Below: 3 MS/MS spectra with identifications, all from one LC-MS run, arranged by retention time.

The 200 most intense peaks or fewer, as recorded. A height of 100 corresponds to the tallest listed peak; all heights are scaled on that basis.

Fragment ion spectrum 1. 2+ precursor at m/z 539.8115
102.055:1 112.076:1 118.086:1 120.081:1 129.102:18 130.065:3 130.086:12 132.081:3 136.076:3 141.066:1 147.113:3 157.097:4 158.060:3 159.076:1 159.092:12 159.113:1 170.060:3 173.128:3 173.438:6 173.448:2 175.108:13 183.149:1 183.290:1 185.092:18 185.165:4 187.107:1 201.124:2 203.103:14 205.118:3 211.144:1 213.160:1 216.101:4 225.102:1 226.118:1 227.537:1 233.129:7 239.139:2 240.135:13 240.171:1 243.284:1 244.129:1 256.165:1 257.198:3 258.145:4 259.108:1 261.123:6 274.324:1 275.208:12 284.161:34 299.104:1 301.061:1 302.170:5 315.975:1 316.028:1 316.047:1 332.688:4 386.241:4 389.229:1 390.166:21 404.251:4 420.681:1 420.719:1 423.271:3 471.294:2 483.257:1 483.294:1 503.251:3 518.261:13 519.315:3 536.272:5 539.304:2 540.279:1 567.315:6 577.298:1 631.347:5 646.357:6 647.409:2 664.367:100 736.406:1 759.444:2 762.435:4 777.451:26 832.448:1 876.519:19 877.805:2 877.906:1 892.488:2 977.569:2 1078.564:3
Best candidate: TTVIPYEKK
Certainty: confident
Other candidates: none found
Modified residues: none
Protein's organism: Homo sapiens
Interpreted peaks:
| m/z | ion |
|---|---|
| 147.113 | y1 |
| 275.208 | y2 |
| 404.251 | y3 |
| 567.315 | y4 |
| 284.161 | y4 2+ |
| 664.367 | y5 |
| 332.688 | y5 2+ |
| 777.451 | y6 |
| 389.229 | y6 2+ |
| 876.519 | y7 |
| 977.569 | y8 |
| 203.103 | b2 |
| 302.170 | b3 |
| 129.102 | y1-H2O |
| 130.086 | y1-NH3 |
| 257.198 | y2-H2O |
| 386.241 | y3-H2O |
| 646.357 | y5-H2O |
| 759.444 | y6-H2O |
| 185.092 | b2-H2O |
| 175.108 | a2 |
| 173.128 | int TV-CO |
| 183.149 | int IP-CO |
| 185.165 | int VI-CO |
| 201.124 | int TV |
| 211.144 | int IP |
| 213.160 | int VI |
| 233.129 | int PY-CO |
| 240.135 | int EK-H2O |
| 258.145 | int EK |
| 261.123 | int PY |
| 390.166 | int PYE |
| 503.251 | int IPYE |
| 518.261 | int PYEK |
| 102.055 | Imm-E |
| 136.076 | Imm-Y |

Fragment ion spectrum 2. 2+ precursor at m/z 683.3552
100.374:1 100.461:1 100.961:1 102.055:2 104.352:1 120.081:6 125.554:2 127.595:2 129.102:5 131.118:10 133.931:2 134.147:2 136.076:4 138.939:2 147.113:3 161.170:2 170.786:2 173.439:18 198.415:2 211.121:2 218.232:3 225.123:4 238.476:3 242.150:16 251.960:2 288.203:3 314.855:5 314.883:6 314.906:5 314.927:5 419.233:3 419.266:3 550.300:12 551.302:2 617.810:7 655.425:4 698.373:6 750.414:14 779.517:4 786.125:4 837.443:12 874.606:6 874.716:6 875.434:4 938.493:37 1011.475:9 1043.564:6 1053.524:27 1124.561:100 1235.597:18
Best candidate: IQADTSGYLERI
Certainty: confident
Other candidates: none found
Modified residues: none
Interpreted peaks:
| m/z | ion |
|---|---|
| 288.203 | y2 |
| 750.414 | y6 |
| 837.443 | y7 |
| 938.493 | y8 |
| 1053.524 | y9 |
| 1124.561 | y10 |
| 242.150 | b2 |
| 617.810 | b11 2+ |
| 1235.597 | y11-NH3 |
| 225.123 | b2-NH3 |
| 102.055 | Imm-E |
| 136.076 | Imm-Y |

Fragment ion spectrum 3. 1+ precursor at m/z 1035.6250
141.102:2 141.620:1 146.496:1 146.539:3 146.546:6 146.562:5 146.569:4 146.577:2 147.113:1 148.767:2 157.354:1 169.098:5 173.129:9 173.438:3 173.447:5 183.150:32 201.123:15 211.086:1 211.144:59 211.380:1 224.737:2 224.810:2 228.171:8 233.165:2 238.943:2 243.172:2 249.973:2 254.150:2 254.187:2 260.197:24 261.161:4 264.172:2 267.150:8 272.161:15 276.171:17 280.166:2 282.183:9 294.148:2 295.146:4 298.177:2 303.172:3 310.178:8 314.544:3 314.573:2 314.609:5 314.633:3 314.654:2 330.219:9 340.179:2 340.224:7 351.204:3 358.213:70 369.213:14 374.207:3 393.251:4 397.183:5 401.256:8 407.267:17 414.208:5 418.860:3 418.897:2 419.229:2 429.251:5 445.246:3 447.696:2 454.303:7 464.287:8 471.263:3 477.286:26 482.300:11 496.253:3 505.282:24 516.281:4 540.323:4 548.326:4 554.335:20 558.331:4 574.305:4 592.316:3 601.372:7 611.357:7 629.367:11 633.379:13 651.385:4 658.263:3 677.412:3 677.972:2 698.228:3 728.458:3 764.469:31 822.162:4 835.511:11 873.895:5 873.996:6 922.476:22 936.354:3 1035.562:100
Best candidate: SLAPLFFKL
Certainty: confident
Other candidates: none found
Modified residues: none
Protein's organism: Homo sapiens
Interpreted peaks:
| m/z | ion |
|---|---|
| 260.197 | y2 |
| 407.267 | y3 |
| 554.335 | y4 |
| 764.469 | y6 |
| 835.511 | y7 |
| 201.123 | b2 |
| 272.161 | b3 |
| 369.213 | b4 |
| 482.300 | b5 |
| 629.367 | b6 |
| 351.204 | b4-H2O |
| 464.287 | b5-H2O |
| 611.357 | b6-H2O |
| 173.129 | a2 |
| 454.303 | a5 |
| 601.372 | a6 |
| 282.183 | int LAP |
| 358.213 | int PLF |
| 429.251 | int APLF |
| 505.282 | int PLFF |
| 633.379 | int PLFFK |

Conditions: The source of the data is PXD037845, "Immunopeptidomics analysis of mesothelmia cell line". The sample was sourced from Homo sapiens. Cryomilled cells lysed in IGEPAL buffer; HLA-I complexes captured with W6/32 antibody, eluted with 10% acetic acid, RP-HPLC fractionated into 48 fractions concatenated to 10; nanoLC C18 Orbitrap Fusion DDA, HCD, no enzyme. Prep note: protease digestion skipped. Measured on Orbitrap Fusion.